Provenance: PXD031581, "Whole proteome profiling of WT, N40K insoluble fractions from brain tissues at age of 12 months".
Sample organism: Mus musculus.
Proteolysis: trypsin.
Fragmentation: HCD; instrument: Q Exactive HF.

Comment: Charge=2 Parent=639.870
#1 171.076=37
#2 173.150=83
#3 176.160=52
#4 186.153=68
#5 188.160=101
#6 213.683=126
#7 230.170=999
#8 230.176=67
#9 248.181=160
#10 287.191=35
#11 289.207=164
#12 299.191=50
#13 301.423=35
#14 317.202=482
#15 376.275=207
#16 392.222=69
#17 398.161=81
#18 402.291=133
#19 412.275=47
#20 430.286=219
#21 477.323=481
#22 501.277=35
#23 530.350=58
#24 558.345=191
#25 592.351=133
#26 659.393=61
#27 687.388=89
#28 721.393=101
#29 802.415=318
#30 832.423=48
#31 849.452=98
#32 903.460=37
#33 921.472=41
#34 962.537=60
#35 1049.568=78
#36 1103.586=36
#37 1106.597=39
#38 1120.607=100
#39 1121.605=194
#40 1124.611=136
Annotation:
376.275 y_1 +K(+229.16)
477.323 y_2 +T
592.351 y_3 +D
721.393 y_4 +E
849.452 y_5 +Q
962.537 y_6 +I
317.202 b_1 +(+229.16)-S
430.286 b_2 +I
558.345 b_3 +Q
687.388 b_4 +E
802.415 b_5 +D
903.460 b_6 +T
832.423 y_5-17
412.275 b_2-18
289.207 a_1
402.291 a_2
530.350 a_3
659.393 a_4
230.170 intact tag
Ranking:
* (+229.16)-SIQEDTK(+229.16) - 99%
Molecular formula: C49[13C]8H97N11[15N]2O19; Monoisotopic mass: 1277.7233 Da; Intensity explained: 71%; Bonds covered: 6 of 6; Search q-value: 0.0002; From protein: EH domain-binding protein 1 (Ehbp1, Q69ZW3); Species: Mus musculus; Neutral mass: 1277.725 Da; Order not shown by the fragments: none